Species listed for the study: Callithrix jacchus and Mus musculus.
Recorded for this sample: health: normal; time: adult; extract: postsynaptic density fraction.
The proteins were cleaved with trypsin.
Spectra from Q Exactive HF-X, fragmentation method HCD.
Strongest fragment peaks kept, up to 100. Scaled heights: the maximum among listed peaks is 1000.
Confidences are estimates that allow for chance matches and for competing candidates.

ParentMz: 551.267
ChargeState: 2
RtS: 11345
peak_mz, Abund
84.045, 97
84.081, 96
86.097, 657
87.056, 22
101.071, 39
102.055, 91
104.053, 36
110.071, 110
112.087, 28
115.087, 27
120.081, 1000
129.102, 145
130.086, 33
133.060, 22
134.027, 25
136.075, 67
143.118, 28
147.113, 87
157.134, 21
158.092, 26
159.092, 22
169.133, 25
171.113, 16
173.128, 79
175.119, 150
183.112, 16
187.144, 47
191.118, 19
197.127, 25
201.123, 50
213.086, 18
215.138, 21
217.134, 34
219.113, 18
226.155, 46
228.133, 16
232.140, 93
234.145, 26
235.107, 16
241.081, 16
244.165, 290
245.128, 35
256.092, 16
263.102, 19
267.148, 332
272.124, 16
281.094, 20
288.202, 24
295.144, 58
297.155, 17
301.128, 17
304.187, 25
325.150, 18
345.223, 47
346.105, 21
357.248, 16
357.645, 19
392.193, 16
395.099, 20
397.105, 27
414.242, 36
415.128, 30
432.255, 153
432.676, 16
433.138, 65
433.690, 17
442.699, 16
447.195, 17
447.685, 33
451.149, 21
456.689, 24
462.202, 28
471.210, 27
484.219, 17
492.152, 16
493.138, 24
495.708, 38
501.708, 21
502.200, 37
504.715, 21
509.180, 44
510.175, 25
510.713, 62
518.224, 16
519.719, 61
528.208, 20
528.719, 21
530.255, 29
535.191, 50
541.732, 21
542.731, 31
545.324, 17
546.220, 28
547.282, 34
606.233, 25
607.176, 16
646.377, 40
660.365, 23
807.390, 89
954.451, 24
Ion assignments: F immonium = 120.08; L/I immonium = 86.10; a2 = 267.15; y2 = 244.17; y1-18 = 129.10; K-17 immonium = 84.08; y7 = 807.39; y1 = 147.11; SI-28 internal = 173.13; b2 = 295.14; SI internal = 201.12; y2-18 = 226.16; y6 = 646.38; y1-17 = 130.09; y8 = 954.45; C[Carboxymethyl]TTS internal = 451.15; y5 = 545.32; y3 = 357.25; SI-18 internal = 183.11
Possible peptides: {"FFC[Carboxymethyl]TTSIPK": "99%"}
Monoisotopic mass: 1100.5212 Da | Matched intensity: 53% | Bonds covered: 7 of 8 | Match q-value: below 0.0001 | Residues the ladder does not order: T5-S6